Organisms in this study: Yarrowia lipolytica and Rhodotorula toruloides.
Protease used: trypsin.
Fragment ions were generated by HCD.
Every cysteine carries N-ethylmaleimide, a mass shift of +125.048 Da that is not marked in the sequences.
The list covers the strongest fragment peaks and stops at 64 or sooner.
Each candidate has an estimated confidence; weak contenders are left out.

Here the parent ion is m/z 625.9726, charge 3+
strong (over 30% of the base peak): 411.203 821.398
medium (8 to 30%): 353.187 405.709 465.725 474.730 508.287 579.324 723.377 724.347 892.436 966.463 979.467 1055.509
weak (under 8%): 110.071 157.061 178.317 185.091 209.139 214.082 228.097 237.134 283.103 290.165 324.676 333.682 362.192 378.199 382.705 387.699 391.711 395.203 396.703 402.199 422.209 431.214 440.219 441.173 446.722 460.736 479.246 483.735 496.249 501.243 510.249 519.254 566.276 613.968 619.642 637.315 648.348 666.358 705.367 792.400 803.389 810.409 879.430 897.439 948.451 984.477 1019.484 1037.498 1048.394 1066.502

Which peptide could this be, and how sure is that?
{"HVSALASGSSSAPSASTSSGK": 0.99}

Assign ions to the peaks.
y9 821.398; y9++ 411.203; b9++ 405.709; b6 579.324; b8-H2O++ 353.187; b11-H2O 966.463; b8 723.377; y8 724.347; y10 892.436; y11 979.467; b12 1055.509; b5 508.287; b9 810.409; b9-H2O++ 396.703; b10-H2O++ 440.219; b11-H2O++ 483.735; b12-H2O 1037.498; y7 637.315; y9-H2O 803.389; b7 666.358; b7-H2O++ 324.676; b8-H2O 705.367; b9-H2O 792.400; b10-H2O 879.430; y6 566.276; y10++ 446.722; y12 1066.502; b12-H2O++ 519.254; b2 237.134; b8++ 362.192; b7++ 333.682; b4 395.203; y5 479.246; b11 984.477; a2 209.139; y4 378.199; b7-H2O 648.348; b6++ 290.165; imm. H 110.071; b10 897.439; PS internal 185.091; y9-H2O++ 402.199

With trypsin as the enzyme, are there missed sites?
Missed sites: 0.

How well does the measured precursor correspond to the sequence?
Calc. m/z 625.9729, error -0.5 ppm.

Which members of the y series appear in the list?
y4, y5, y6, y7, y8, y9, y10, y11 and y12.